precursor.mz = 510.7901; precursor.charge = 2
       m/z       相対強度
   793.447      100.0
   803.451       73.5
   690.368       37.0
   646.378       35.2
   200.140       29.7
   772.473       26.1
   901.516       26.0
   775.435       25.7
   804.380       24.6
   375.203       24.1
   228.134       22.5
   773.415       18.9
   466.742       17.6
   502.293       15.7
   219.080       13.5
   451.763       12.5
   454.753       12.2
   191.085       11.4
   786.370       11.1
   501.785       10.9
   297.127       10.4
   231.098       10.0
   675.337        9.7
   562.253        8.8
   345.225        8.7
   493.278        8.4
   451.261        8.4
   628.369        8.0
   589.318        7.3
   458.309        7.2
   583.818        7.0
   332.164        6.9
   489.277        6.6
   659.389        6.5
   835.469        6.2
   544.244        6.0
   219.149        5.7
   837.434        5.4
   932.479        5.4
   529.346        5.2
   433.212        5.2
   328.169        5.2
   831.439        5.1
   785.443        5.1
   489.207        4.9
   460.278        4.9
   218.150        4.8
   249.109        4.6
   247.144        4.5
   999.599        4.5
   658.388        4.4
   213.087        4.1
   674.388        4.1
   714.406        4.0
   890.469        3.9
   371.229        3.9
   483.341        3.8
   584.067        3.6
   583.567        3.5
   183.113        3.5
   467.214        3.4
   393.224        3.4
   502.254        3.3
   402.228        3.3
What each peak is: a2 = 200.140, b2 = 228.134, y2-18 = 231.098, y2 = 249.109, b3 = 375.203, b8^2 = 451.261, p-18^2 = 501.785, y6-18 = 628.369, y6 = 646.378, b6 = 659.389, b7 = 772.473, y7-18 = 775.435, y7 = 793.447, b8 = 901.516
Best match: NLFGKVIET 99%
Theoretical neutral mass: 1019.5651 Da
Precursor mass error: +0.5 ppm
Backbone bonds with an ion: 5 of 8
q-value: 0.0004
Protein match: Nuclear factor NF-kappa-B p105 subunit (NFKB1, P19838)
Residues: 456-464
Species: Homo sapiens
Precursor neutral mass: 1019.566 Da
Residues whose order the peaks leave open: N1-L2, G4-V6
Probable second peptide in the scan: VFDEAIRAV/2 at m/z 510.28, with b2 = 247.144, y3 = 345.225, y4 = 458.309, y5 = 529.346, b5 = 562.253, y6 = 658.388, b6 = 675.337, y7 = 773.415, b7 = 831.439

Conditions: This one is from Homo sapiens. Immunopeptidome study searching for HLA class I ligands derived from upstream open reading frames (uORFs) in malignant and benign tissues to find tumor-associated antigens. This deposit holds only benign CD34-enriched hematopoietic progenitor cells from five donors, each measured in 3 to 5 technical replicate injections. Sample conditions: material: CD34-enriched hematopoietic progenitor cells from mobilized blood; clinical group: benign (no hematological malignancy); extract: HLA class I peptides (W6/32 immunoaffinity); method: nano-LC-MS/MS, Orbitrap Fusion Lumos, CID, positive. Take into account that no protease digestion was applied to these peptides. MS/MS fragmentation: CID.